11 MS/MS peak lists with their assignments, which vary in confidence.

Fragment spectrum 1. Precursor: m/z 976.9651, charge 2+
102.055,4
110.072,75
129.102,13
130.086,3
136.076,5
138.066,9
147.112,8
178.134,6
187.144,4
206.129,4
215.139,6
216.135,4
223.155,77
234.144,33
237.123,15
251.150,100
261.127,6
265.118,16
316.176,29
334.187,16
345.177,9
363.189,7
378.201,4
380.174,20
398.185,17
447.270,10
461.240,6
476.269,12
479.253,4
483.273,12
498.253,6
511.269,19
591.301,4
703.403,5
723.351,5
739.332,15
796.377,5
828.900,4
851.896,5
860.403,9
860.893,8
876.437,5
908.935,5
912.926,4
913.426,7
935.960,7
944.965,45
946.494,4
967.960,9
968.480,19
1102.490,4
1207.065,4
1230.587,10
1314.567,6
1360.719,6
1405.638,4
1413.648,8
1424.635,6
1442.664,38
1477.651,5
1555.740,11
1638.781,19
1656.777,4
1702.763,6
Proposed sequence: HLM[+15.9949]LPDFDLLEDIESK with a sodium ion in place of a proton (+21.982 Da); the site is not settled [fairly high]
Labelled peaks: 102.055 [imm(E)] | 110.072 [imm(H)] | 129.102 [y1-H2O] | 130.086 [y1-NH3] | 147.112 [y1] | 216.135 [y2-H2O] | 223.155 [a2] | 234.144 [y2] | 251.150 [b2] | 261.127 [internal-LM[+15.9949]] | 265.118 [internal-LE[+21.9819]] | 334.187 [b3-CH4SO] | 345.177 [y3-H2O] | 363.189 [y3] | 378.201 [internal-LLE[+21.9819]] | 380.174 [b3-H2O] | 398.185 [b3] | 447.270 [b4-CH4SO] | 476.269 [y4] | 483.273 [a4] | 511.269 [b4] | 591.301 [y5] | 723.351 [b6] | 739.332 [b12++] | 851.896 [y14++] | 860.403 [b14++] | 944.965 [prec-CH4SO++] | 967.960 [prec-H2O++] | 968.480 [y8] | 1230.587 [y10] | 1424.635 [y12-H2O] | 1442.664 [y12] | 1477.651 [b12] | 1555.740 [y13] | 1638.781 [y14-CH4SO] | 1702.763 [y14]

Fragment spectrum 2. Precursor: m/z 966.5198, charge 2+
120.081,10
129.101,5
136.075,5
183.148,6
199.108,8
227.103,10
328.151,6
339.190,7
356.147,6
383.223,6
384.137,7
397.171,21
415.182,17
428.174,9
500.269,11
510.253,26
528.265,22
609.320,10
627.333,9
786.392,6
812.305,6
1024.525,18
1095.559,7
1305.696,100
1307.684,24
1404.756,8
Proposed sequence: TPESIVPIAPELQPSTSR[+10.0083] [fairly high]
Labelled peaks: 199.108 [b2] | 227.103 [internal-PE] | 328.151 [b3] | 397.171 [b4-H2O] | 415.182 [b4] | 500.269 [a5] | 510.253 [b5-H2O] | 528.265 [b5] | 609.320 [b6-H2O] | 627.333 [b6] | 1024.525 [y9] | 1095.559 [y10] | 1305.696 [y12] | 1404.756 [y13]

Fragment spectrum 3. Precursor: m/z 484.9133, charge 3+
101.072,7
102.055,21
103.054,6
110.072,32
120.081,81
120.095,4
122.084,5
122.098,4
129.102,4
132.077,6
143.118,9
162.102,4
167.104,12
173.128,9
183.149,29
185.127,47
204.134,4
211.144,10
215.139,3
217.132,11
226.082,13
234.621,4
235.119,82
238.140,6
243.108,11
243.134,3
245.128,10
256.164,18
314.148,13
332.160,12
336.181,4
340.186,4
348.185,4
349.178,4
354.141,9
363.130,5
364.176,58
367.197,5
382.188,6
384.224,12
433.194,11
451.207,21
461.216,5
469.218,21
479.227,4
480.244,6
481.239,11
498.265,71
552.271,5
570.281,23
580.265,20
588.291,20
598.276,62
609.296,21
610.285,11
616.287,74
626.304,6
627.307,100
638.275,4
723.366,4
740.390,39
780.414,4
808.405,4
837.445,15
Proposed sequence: HPFSFPLENQAR[+10.0083] [high]
Labelled peaks: 101.072 [imm(Q)] | 102.055 [imm(E)] | 110.072 [imm(H)] | 120.081 [imm(F)] | 183.149 [internal-PL-CO] | 185.127 [y1] | 211.144 [internal-PL] | 215.139 [internal-LE-CO] | 217.132 [internal-PF-CO] | 235.119 [b2] | 243.108 [internal-NQ] | 243.134 [internal-LE] | 245.128 [internal-PF] | 256.164 [y2] | 314.148 [internal-NQA] | 332.160 [internal-PFS] | 340.186 [internal-PLE] | 364.176 [b3-H2O] | 367.197 [y3-NH3] | 382.188 [b3] | 384.224 [y3] | 451.207 [b4-H2O] | 469.218 [b4] | 479.227 [internal-PFSF] | 481.239 [y4-NH3] | 498.265 [y4] | 588.291 [a5] | 598.276 [b5-H2O] | 609.296 [y5-H2O] | 610.285 [y5-NH3] | 616.287 [b5] | 627.307 [y5] | 723.366 [y6-NH3] | 740.390 [y6] | 808.405 [b7-H2O] | 837.445 [y7]

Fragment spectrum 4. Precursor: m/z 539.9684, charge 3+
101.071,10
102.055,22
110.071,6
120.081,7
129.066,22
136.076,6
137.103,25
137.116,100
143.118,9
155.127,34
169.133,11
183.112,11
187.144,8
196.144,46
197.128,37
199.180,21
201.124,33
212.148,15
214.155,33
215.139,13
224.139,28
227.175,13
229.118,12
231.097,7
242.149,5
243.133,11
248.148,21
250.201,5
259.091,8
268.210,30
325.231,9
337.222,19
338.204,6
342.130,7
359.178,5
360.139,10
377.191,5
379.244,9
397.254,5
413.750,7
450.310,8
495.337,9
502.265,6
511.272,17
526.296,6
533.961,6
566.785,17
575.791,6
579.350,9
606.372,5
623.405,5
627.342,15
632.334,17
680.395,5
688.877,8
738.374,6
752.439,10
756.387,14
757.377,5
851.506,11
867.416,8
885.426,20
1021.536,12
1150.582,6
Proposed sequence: QIILEK[+8.0142]EETEELK[+8.0142] [high]
Labelled peaks: 101.071 [a1] | 102.055 [imm(E)] | 137.116 [y1-H2O] | 155.127 [y1] | 214.155 [a2] | 224.139 [b2-H2O] | 242.149 [b2] | 250.201 [y2-H2O] | 268.210 [y2] | 337.222 [b3-H2O] | 338.204 [b3-NH3] | 342.130 [internal-EET-H2O] | 360.139 [internal-EET] | 379.244 [y3-H2O] | 397.254 [y3] | 450.310 [b4-H2O] | 502.265 [y8-H2O++] | 511.272 [y8++] | 526.296 [y4] | 533.961 [prec-H2O+++] | 566.785 [y9-H2O++] | 575.791 [y9++] | 579.350 [b5-H2O] | 627.342 [y5] | 632.334 [y10++] | 688.877 [y11++] | 738.374 [y6-H2O] | 756.387 [y6] | 867.416 [y7-H2O] | 885.426 [y7] | 1021.536 [y8] | 1150.582 [y9]

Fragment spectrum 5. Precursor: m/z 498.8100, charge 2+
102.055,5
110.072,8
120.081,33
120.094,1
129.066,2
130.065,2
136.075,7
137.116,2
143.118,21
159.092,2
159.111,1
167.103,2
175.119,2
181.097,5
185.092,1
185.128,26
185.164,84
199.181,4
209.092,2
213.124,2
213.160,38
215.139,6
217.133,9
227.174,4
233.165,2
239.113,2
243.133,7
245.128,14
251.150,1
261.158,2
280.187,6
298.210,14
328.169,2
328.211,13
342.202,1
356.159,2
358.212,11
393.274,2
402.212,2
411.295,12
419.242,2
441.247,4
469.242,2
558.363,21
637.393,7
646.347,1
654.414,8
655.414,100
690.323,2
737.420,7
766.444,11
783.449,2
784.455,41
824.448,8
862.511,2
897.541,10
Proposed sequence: VLEPFLLR[+10.0083] [high]
Labelled peaks: 102.055 [imm(E)] | 120.081 [imm(F)] | 185.128 [y1] | 185.164 [a2] | 199.181 [internal-LL-CO] | 213.160 [b2] | 215.139 [internal-LE-CO] | 217.133 [internal-PF-CO] | 227.174 [internal-LL] | 233.165 [internal-FL-CO] | 243.133 [internal-LE] | 245.128 [internal-PF] | 261.158 [internal-FL] | 298.210 [y2] | 328.211 [y5++] | 342.202 [b3] | 358.212 [internal-PFL] | 411.295 [y3] | 558.363 [y4] | 655.414 [y5] | 766.444 [y6-H2O] | 784.455 [y6] | 897.541 [y7]

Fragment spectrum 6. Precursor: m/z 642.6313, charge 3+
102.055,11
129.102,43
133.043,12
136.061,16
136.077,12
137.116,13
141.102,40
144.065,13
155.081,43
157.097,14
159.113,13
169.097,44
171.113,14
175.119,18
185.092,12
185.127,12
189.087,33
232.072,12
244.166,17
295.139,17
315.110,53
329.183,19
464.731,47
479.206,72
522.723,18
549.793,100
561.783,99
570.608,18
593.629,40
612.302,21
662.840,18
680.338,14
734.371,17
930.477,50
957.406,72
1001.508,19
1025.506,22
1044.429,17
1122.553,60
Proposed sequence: DTPGC[+57.0215]ATTPPH[+57.0215]SQASSVR [low]
Labelled peaks: 133.043 [imm(C(cam))] | 175.119 [y1] | 189.087 [a2] | 315.110 [internal-PGC[+57.0215]] | 464.731 [y8++] | 561.783 [y10++] | 612.302 [y11++] | 662.840 [y12++] | 734.371 [y7] | 1025.506 [y9] | 1122.553 [y10]

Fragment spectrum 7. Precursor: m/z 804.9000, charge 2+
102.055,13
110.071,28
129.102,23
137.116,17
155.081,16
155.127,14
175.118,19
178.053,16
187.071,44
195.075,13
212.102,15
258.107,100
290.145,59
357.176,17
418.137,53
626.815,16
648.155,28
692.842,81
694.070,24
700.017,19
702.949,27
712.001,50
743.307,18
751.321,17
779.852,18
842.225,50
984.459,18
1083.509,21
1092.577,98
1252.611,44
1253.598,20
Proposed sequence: GEAVC[+57.0215]PTC[+57.0215]NVVTR[+10.0083]K[+8.0142] [medium]
Labelled peaks: 102.055 [imm(E)] | 137.116 [y1-H2O] | 155.127 [y1] | 187.071 [b2] | 258.107 [b3] | 357.176 [b4] | 626.815 [y10++] | 1092.577 [y9] | 1252.611 [y10]

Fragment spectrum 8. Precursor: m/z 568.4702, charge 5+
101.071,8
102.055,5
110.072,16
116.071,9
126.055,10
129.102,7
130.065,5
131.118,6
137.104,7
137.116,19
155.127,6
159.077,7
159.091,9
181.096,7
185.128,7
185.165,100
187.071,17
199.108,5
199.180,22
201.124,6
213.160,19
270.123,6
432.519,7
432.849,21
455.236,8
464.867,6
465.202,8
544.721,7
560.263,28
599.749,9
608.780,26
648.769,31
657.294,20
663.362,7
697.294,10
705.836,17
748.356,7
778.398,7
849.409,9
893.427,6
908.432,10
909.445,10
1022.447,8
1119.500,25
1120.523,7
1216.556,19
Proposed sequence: VIQWC[+57.0215]THHK[+8.0142]DDPPPPEDDENK[+8.0142]EK[+8.0142] [fairly high]
Labelled peaks: 101.071 [imm(Q)] | 102.055 [imm(E)] | 110.072 [imm(H)] | 137.116 [y1-H2O] | 155.127 [y1] | 159.091 [imm(W)] | 185.165 [a2] | 213.160 [b2] | 560.263 [y9++] | 608.780 [y10++] | 663.362 [y5] | 705.836 [y12++] | 778.398 [y6] | 893.427 [y7] | 1022.447 [y8] | 1119.500 [y9] | 1216.556 [y10]

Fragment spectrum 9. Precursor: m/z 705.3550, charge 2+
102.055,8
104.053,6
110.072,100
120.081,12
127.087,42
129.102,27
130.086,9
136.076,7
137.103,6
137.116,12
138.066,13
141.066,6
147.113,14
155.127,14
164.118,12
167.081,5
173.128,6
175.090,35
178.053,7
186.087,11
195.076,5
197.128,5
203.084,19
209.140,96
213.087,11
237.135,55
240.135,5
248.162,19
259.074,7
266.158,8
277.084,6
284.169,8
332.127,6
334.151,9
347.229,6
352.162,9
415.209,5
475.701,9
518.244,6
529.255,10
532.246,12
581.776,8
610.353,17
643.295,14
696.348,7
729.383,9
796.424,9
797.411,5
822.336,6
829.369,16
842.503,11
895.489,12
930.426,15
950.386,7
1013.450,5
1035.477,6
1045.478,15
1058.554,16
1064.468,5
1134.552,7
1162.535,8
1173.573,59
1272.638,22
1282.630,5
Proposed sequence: HVDYVADQIVTK with a sodium ion in place of a proton (+21.982 Da); the site is not settled [fairly high]
Labelled peaks: 110.072 [imm(H)] | 129.102 [y1-H2O] | 130.086 [y1-NH3] | 136.076 [imm(Y)] | 147.113 [y1] | 209.140 [a2] | 237.135 [b2] | 248.162 [y2] | 334.151 [b3-H2O] | 347.229 [y3] | 352.162 [b3] | 475.701 [b8++] | 532.246 [b9++] | 581.776 [b10++] | 696.348 [prec-H2O++] | 796.424 [y7] | 822.336 [b7] | 895.489 [y8] | 950.386 [b8] | 1045.478 [b9-H2O] | 1058.554 [y9] | 1134.552 [a10] | 1162.535 [b10] | 1173.573 [y10] | 1272.638 [y11]

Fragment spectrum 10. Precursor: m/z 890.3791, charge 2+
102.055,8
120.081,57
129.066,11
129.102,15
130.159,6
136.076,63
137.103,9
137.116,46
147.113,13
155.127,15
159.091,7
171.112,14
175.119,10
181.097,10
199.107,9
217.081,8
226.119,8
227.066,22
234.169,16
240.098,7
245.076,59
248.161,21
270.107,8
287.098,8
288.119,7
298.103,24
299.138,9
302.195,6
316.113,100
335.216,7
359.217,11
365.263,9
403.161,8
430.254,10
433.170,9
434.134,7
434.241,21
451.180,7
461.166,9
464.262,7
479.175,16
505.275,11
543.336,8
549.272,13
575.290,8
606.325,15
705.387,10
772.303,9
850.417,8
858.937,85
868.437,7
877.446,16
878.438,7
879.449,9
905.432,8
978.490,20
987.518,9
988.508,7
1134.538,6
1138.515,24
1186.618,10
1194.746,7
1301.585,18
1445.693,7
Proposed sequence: [+42.0106]-SDAYYC[+57.0215]TGDVTAWTK [medium]
Labelled peaks: 102.055 [a1] | 129.102 [y1-H2O] | 136.076 [imm(Y)] | 147.113 [y1] | 159.091 [imm(W)] | 217.081 [a2] | 227.066 [b2-H2O] | 245.076 [b2] | 248.161 [y2] | 288.119 [a3] | 298.103 [b3-H2O] | 316.113 [b3] | 434.134 [internal-C[+57.0215]TGD] | 434.241 [y3] | 451.180 [a4] | 461.166 [b4-H2O] | 479.175 [b4] | 505.275 [y4] | 606.325 [y5] | 705.387 [y6] | 877.446 [y8] | 978.490 [y9] | 1138.515 [y10] | 1301.585 [y11]

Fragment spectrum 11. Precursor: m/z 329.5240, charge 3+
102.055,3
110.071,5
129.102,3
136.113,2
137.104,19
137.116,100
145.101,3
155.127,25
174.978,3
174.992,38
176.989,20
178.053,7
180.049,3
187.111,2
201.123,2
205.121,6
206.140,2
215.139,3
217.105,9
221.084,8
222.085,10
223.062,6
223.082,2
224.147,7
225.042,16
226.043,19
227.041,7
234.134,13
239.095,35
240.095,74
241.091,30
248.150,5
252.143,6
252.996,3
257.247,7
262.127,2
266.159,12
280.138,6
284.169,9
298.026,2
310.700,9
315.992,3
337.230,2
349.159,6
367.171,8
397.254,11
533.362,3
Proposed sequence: DK[+8.0142]DSK[+8.0142]LEK[+8.0142] [high]
Labelled peaks: 102.055 [imm(E)] | 137.116 [y1-H2O] | 155.127 [y1] | 224.147 [a2] | 234.134 [b2-H2O] | 252.143 [b2] | 266.159 [y2-H2O] | 284.169 [y2] | 310.700 [y5++] | 349.159 [b3-H2O] | 367.171 [b3] | 397.254 [y3] | 533.362 [y4]

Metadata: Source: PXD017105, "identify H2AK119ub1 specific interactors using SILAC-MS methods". Species: Homo sapiens. Sample conditions: strain: HEK293T; material: nuclear extract pull-down; extract: mononucleosome pull-down, in-gel digest; bait: H2AK119ub1 mononucleosome and unmodified H2A mononucleosome mixed. The proteins were cleaved with trypsin. The instrument in this experiment was Q Exactive; ions were fragmented by HCD.